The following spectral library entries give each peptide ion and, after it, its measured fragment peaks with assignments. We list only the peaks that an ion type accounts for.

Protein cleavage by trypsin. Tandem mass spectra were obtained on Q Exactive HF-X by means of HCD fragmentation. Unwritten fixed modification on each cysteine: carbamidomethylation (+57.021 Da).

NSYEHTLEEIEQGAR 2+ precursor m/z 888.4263
110.073  17 <H immonium>;
136.078  31 <Y immonium>;
175.121  29 <y1>;
202.085  20 <b2>;
303.182  12 <y3>;
347.139  10 <b3-H2O>;
365.148  18 <b3>;
431.242  22 <y4>;
494.190  9 <b4>;
560.285  16 <y5>;
603.258  14 <a5>;
631.256  26 <b5>;
632.828  21 <y11-H2O++>;
633.321  13 <y11-NH3++>;
641.834  47 <y11++>;
673.365  16 <y6>;
697.347  9 <y12-H2O++>;
706.354  9 <y12++>;
714.296  10 <b6-H2O>;
732.308  22 <b6>;
787.886  21 <y13++>;
802.417  27 <y7>;
827.372  10 <b7-H2O>;
845.395  9 <b7>;
879.422  79 <parent-H2O++>;
879.920  100 <parent-NH3++>;
931.458  43 <y8>;
974.440  10 <b8>;
1044.545  49 <y9>;
1103.479  9 <b9>;
1145.592  67 <y10>;
1282.664  36 <y11>
Match confidence: confident

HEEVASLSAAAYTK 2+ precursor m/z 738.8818
110.073  50 <H immonium>;
129.104  100 <y1-H2O>;
130.088  10 <y1-NH3>;
136.078  26 <Y immonium>;
147.115  35 <y1>;
239.116  17 <a2>;
248.164  21 <y2>;
249.102  12 <b2-H2O>;
267.112  58 <b2>;
378.149  12 <b3-H2O>;
396.154  18 <b3>;
411.229  20 <y3>;
453.727  14 <b9-H2O++>;
467.231  6 <a4>;
482.268  12 <y4>;
483.264  6 <y10-NH3++>;
495.222  17 <b4>;
498.248  13 <b10++>;
553.305  5 <y5>;
566.267  12 <b5>;
624.352  8 <y6>;
711.378  11 <y7>;
730.376  15 <parent-NH3++>;
824.459  6 <y8>;
911.494  14 <y9>;
982.528  20 <y10>;
995.487  7 <b10>;
1066.532  10 <b11>;
1081.600  15 <y11>;
1210.650  23 <y12>;
1229.589  6 <b12>;
1339.695  18 <y13>
Match confidence: confident

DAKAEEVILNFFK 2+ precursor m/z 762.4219
102.057  2 <E immonium>;
120.083  23 <F immonium>;
129.104  100 <y1-H2O>;
130.088  7 <y1-NH3>;
147.115  14 <y1>;
159.079  5 <a2>;
187.074  4 <b2>;
199.184  7 <int. IL-CO>;
200.143  7 <int. AK>;
201.089  3 <int. AE>;
201.126  3 <int. EV-CO>;
227.179  3 <int. IL>;
228.138  4 <int. LN>;
229.122  2 <int. EV>;
294.185  15 <y2>;
297.161  8 <b3-H2O>;
315.171  8 <b3>;
358.169  2 <int. EEV>;
358.216  3 <a4>;
368.197  9 <b4-H2O>;
386.209  22 <b4>;
429.207  4 <int. AEEV>;
441.258  9 <y3>;
515.252  9 <b5>;
538.272  2 <y4-NH3>;
542.293  6 <b10++>;
555.301  14 <y4>;
615.828  3 <b11++>;
644.295  5 <b6>;
660.876  3 <y11-NH3++>;
668.389  15 <y5>;
669.385  22 <y11++>;
704.905  9 <y12++>;
743.371  7 <b7>;
753.405  3 <parent-H2O++>;
753.904  5 <parent-NH3++>;
781.475  12 <y6>;
856.455  6 <b8>;
880.540  10 <y7>;
969.544  3 <b9>;
1009.587  13 <y8>;
1083.575  2 <b10>;
1120.633  2 <y9-H2O>;
1138.632  22 <y9>;
1192.632  2 <y10-NH3>;
1209.668  30 <y10>;
1230.656  6 <b11>
Match confidence: confident

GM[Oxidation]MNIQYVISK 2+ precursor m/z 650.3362
101.073  12 <Q immonium>;
104.055  12 <M immonium>;
129.104  47 <y1-H2O>;
130.088  19 <y1-NH3>;
136.078  30 <Y immonium>;
141.068  21 <b2-CH4SO>;
147.115  57 <y1>;
205.067  100 <b2>;
234.148  72 <y2>;
336.109  9 <b3>;
347.234  51 <y3>;
391.203  11 <int. QYV>;
446.305  27 <y4>;
450.153  10 <b4>;
499.237  21 <b5-CH4SO>;
519.267  10 <int. NIQY>;
563.239  11 <b5>;
609.373  35 <y5>;
618.334  29 <parent-CH4SO++>;
641.820  10 <parent-NH3++>;
720.404  15 <y6-NH3>;
737.431  43 <y6>;
850.516  26 <y7>;
964.557  33 <y8>;
1095.602  45 <y9>
Match confidence: confident